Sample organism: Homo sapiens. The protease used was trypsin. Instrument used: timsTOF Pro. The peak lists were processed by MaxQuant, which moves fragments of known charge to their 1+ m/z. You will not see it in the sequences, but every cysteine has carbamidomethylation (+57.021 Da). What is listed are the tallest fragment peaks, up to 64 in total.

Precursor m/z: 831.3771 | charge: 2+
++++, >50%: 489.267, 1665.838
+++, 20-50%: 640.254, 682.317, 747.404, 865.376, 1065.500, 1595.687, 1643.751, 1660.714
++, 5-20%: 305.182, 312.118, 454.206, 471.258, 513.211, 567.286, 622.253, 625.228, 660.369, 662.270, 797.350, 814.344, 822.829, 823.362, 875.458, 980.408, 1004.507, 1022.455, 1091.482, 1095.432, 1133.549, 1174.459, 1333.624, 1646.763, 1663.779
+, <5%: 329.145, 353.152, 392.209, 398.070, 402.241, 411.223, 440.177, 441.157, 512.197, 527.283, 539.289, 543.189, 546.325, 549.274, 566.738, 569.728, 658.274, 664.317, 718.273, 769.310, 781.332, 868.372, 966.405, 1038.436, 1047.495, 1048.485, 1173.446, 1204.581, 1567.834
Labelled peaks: 546.325 = y5; 660.369 = y6 +N; 747.404 = y7 +S; 875.458 = y8 +Q; 1004.507 = y9 +E; 1133.549 = y10 +E; 567.286 = y10²⁺; 1204.581 = y11 +A; 1333.624 = y12 +E; 329.145 = b3 +QAE; 658.274 = b6 +EAE; 312.118 = b3-NH3; 440.177 = b4-H2O; 441.157 = b4-NH3; 512.197 = b5-NH3; 640.254 = b6-H2O; 769.310 = b7-H2O
Putative peptide: QAEEAEEQSNTNLAK (90%)
Protein match: Myosin-2 (MYH2, Q9UKX2)
Protein's organism: Homo sapiens
Order taken from the database: Q1-E3, T11-K15